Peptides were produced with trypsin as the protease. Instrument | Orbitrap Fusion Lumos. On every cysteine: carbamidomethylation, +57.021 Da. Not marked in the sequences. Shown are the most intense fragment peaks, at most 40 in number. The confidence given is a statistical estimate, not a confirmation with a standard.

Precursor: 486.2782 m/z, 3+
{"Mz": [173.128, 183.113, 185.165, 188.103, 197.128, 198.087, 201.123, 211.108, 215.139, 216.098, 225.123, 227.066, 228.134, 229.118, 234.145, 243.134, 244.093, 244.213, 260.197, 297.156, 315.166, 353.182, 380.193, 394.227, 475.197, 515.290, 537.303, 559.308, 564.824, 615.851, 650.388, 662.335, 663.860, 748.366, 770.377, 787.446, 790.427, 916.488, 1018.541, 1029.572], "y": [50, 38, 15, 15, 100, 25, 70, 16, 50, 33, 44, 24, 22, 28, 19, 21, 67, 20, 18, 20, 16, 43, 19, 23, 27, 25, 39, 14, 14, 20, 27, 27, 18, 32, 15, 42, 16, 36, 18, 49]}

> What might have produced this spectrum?
INTVLEHIYNLK (99%)

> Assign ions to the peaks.
1029.572 y8 | 787.446 y6 | 537.303 y4 | 916.488 y7 | 650.388 y5 | 515.290 y8++ | 394.227 y6++ | 228.134 b2 | 297.156 int. NTV-H2O | 380.193 int. LEH | 663.860 y11-NH3++ | 260.197 y2 | 315.166 int. NTV | 211.108 b2-NH3 | 564.824 y9++

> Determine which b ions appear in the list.
b2.